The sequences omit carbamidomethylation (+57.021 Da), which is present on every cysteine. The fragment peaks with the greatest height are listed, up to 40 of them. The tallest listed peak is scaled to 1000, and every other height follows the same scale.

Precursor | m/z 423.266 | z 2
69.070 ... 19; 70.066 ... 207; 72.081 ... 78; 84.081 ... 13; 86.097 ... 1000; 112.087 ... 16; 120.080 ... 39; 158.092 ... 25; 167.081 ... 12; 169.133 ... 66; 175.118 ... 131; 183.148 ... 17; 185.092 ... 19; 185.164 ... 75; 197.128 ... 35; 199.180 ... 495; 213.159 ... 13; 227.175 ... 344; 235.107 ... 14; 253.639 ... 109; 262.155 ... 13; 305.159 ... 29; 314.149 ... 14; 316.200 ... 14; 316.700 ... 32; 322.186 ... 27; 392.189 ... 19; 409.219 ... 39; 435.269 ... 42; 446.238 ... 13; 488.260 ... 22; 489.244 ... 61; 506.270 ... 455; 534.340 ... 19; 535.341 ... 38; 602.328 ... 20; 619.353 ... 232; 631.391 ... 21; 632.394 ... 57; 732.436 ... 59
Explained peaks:
| m/z | ion |
|---|---|
| 175.118 | y(1) +R |
| 322.186 | y(2) +F |
| 409.219 | y(3) +S |
| 506.270 | y(4) +P |
| 253.639 | y(4)^2 |
| 619.353 | y(5) +L |
| 732.436 | y(6) +L |
| 227.175 | b(2) +IL |
| 158.092 | y(1)-NH3 |
| 305.159 | y(2)-NH3 |
| 392.189 | y(3)-NH3 |
| 488.260 | y(4)-H2O |
| 489.244 | y(4)-NH3 |
| 602.328 | y(5)-NH3 |
| 199.180 | a(2) |
| 167.081 | internal-PS-H2O |
| 185.092 | internal-PS |
| 235.107 | internal-SF |
| 70.066 | Imm-P |
| 86.097 | Imm-L/I |
| 112.087 | Imm-R-NH3 |
| 120.080 | Imm-F |
Possible identities: {"ILLPSFR": "99%"}
Modifications: none | Chemical formula: C41H68N10O9 | Protein: Uncharacterized protein (PTTT1_LOCUS3458, A0A8J9X0F6) | Precursor neutral mass: 844.517 Da | Order taken from the database: none

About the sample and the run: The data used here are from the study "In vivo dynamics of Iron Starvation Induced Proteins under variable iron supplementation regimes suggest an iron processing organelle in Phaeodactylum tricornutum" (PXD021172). Species of origin: Phaeodactylum tricornutum. Sample details: material: cells. Proteins were cut into peptides with trypsin. Instrument of acquisition: Q Exactive Plus.